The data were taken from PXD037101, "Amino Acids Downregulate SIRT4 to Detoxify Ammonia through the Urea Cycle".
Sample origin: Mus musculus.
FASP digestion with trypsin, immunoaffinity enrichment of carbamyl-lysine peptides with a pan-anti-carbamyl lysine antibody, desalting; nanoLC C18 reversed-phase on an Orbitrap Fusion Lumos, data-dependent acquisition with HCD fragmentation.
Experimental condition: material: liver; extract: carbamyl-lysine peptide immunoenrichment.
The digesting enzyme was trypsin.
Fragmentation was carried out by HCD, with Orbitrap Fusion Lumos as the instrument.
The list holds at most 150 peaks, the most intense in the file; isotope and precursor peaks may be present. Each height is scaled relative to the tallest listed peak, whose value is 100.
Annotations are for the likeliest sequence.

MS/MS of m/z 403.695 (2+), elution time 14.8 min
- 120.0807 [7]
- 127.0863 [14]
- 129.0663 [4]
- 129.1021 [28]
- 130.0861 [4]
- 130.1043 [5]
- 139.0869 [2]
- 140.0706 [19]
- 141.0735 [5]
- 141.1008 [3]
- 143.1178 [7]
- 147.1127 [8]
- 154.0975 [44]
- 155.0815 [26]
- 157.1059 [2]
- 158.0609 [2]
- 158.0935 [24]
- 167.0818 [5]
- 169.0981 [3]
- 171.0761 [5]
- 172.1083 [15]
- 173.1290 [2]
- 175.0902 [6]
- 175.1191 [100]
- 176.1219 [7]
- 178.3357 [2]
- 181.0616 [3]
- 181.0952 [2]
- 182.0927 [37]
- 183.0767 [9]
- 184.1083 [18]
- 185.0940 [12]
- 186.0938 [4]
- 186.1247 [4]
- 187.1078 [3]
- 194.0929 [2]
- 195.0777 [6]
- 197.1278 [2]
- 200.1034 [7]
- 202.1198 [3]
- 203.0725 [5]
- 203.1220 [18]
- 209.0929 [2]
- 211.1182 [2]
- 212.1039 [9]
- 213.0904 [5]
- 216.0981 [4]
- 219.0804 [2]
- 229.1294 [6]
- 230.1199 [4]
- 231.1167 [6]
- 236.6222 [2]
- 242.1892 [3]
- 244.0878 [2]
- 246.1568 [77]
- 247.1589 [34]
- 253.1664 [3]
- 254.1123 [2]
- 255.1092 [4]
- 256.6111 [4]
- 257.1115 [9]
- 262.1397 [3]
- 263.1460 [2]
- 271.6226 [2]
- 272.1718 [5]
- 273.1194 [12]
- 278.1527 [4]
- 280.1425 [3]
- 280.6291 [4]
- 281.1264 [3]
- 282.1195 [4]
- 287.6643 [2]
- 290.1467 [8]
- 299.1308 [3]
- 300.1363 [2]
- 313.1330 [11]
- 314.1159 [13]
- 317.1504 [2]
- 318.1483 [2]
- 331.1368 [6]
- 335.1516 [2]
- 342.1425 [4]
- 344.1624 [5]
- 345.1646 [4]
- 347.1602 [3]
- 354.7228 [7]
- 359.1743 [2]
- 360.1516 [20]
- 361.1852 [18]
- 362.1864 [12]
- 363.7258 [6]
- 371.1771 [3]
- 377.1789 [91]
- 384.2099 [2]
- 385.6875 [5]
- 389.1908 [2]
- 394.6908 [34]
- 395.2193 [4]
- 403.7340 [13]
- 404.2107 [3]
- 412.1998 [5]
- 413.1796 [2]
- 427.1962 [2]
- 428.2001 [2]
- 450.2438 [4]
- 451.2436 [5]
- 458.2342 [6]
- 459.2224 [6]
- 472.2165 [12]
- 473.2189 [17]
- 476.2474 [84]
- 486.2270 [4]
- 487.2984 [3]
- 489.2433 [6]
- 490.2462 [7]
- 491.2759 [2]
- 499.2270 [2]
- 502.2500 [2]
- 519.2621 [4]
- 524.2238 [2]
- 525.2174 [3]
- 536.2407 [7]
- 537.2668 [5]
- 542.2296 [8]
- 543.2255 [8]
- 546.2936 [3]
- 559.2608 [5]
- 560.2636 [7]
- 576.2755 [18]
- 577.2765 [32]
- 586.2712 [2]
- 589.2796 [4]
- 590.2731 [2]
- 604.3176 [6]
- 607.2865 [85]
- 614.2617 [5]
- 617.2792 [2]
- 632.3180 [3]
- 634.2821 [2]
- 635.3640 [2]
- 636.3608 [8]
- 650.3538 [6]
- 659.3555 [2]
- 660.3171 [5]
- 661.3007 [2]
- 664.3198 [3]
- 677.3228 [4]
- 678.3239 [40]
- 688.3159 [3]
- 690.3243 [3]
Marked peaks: 158.0935 = y1-NH3, 169.0981 = internal VS-H2O, 172.1083 = a2, 175.1191 = y1, 176.1219 = y1 M+1, 182.0927 = b2-H2O, 183.0767 = b2-NH3, 187.1078 = internal VS, 200.1034 = b2, 203.1220 = internal MV-CO, 231.1167 = internal MV, 273.1194 = y2-NH3, 290.1467 = y2, 300.1363 = internal MVS-H2O, 313.1330 = b3-H2O, 314.1159 = b3-NH3, 318.1483 = internal MVS, 360.1516 = y3-NH3, 377.1789 = y3, 394.6908 = prec-H2O++, 412.1998 = b4-H2O, 458.2342 = y4-H2O, 459.2224 = y4-NH3, 476.2474 = y4, 589.2796 = y5-H2O, 607.2865 = y5, 614.2617 = b6-H2O, 660.3171 = y6-H2O, 661.3007 = y6-NH3, 678.3239 = y6
Likeliest peptide: QAMVSDR (confident)
Modified residues: none
Chemical formula: C31H55N11O12S
Backbone bonds with an ion: 6 of 6
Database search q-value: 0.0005
Precursor neutral mass: 805.375 Da